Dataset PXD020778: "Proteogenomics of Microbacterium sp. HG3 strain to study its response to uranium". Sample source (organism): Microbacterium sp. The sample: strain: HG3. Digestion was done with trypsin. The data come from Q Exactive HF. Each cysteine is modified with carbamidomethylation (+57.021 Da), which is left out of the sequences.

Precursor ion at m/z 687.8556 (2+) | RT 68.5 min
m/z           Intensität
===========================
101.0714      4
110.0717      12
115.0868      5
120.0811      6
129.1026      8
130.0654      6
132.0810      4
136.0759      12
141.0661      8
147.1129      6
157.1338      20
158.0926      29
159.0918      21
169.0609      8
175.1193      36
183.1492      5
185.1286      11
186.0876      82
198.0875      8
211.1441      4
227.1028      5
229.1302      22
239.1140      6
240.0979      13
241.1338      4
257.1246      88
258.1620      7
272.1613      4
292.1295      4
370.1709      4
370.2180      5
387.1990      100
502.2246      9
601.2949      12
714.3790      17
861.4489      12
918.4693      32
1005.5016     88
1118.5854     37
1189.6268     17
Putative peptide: NAAISGFIVDPDR [very strong]
Mods: none
Formula: C60H95N17O20
Explained intensity: 84%
Backbone bonds with an ion: 10 of 12
Order taken from the database: N1-A2, P11-D12
Fragment assignments:
- y3, 387.1990
- y9, 1005.5016
- b3, 257.1246
- b2, 186.0876
- y10, 1118.5854
- y1, 175.1193
- y8, 918.4693
- a2, 158.0926
- a3, 229.1302
- internal AI-CO, 157.1338
- y6, 714.3790
- y11, 1189.6268
- b3-NH3, 240.0979
- y7, 861.4489
- y5, 601.2949
- internal AI, 185.1286
- y4, 502.2246
- b2-NH3, 169.0609
- b3-H2O, 239.1140
- immonium F, 120.0811
- y3-NH3, 370.1709
- internal SGF, 292.1295
- internal AIS, 272.1613